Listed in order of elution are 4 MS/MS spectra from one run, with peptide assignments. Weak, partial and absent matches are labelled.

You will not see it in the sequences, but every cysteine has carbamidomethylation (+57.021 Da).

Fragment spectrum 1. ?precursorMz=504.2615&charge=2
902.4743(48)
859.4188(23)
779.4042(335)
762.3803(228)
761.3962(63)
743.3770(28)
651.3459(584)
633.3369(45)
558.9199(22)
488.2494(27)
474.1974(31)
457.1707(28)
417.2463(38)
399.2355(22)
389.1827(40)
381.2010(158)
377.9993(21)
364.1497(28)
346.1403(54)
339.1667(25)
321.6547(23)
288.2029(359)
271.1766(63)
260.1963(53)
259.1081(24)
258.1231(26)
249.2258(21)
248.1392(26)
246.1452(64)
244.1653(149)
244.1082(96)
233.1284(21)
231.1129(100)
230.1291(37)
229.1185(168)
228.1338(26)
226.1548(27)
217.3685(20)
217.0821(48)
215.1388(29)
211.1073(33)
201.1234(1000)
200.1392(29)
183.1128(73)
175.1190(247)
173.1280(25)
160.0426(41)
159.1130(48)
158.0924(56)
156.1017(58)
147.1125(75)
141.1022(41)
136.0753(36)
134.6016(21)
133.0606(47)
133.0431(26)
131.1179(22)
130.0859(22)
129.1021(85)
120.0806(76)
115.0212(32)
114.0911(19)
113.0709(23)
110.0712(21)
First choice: DLQFSEIR (fair)
Peak labels: 175.1190 is y1 | 288.2029 is y2 | 417.2463 is y3 | 651.3459 is y5 | 779.4042 is y6 | 229.1185 is b2 | 158.0924 is y1-NH3 | 271.1766 is y2-NH3 | 399.2355 is y3-H2O | 633.3369 is y5-H2O | 761.3962 is y6-H2O | 762.3803 is y6-NH3 | 381.2010 is y6-H2O^2+ | 211.1073 is b2-H2O | 339.1667 is b3-H2O | 201.1234 is a2 | 217.0821 is internal-SE | 346.1403 is internal-FSE-H2O | 364.1497 is internal-FSE | 120.0806 is immonium F

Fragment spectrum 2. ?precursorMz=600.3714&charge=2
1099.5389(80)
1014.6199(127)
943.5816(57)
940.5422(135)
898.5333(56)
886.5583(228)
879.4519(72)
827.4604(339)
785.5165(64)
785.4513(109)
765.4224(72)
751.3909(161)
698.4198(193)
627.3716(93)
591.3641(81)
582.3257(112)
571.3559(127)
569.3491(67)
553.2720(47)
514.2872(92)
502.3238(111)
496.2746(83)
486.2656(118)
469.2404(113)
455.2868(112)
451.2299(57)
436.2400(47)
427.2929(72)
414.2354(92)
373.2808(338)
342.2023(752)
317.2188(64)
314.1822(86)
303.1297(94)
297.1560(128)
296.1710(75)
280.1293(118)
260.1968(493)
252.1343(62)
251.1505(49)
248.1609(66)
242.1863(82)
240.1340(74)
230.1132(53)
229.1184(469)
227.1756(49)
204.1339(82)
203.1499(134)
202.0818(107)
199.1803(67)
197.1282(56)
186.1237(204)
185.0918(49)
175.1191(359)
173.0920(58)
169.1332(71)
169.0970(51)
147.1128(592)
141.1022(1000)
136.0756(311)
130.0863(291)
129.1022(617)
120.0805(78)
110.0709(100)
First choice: QKSIQIELLK (fair)
Peak labels: 147.1128 is y1 | 260.1968 is y2 | 373.2808 is y3 | 502.3238 is y4 | 943.5816 is y8 | 698.4198 is b6 | 827.4604 is b7 | 414.2354 is b7^2+ | 940.5422 is b8 | 129.1022 is y1-H2O | 130.0863 is y1-NH3 | 242.1863 is y2-H2O | 240.1340 is b2-NH3 | 591.3641 is prec-H2O^2+

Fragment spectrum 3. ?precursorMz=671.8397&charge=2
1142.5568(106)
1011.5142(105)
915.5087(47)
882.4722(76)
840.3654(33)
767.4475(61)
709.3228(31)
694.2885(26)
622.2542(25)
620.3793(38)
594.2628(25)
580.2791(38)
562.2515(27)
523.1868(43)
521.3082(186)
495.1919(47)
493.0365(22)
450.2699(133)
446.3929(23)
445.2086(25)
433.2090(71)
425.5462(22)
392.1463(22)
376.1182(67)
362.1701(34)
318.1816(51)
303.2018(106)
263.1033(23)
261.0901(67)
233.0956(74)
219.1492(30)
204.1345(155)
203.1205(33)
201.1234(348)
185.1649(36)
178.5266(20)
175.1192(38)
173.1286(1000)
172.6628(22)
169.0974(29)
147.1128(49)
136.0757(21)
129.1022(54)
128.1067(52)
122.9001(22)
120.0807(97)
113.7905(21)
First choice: none found

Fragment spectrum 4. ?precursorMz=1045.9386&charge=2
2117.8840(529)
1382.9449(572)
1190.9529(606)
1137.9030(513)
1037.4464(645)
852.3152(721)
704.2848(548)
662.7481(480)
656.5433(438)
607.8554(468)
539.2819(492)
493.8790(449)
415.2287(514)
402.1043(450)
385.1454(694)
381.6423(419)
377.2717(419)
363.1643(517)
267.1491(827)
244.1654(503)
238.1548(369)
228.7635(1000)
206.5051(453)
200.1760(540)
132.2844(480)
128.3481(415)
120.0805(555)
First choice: unassigned

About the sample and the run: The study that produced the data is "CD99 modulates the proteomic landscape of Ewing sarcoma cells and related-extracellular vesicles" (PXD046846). The sample derives from Homo sapiens. Experimental condition: strain: TC-71; material: extracellular vesicles from cell culture medium; health: Ewing sarcoma; medium: IMDM with 10% vesicle-depleted fetal bovine serum; time: 24 h conditioning; extract: RIPA lysate, tryptic digest. Protease used: trypsin. The mass spectrometer used for acquisition was Q Exactive.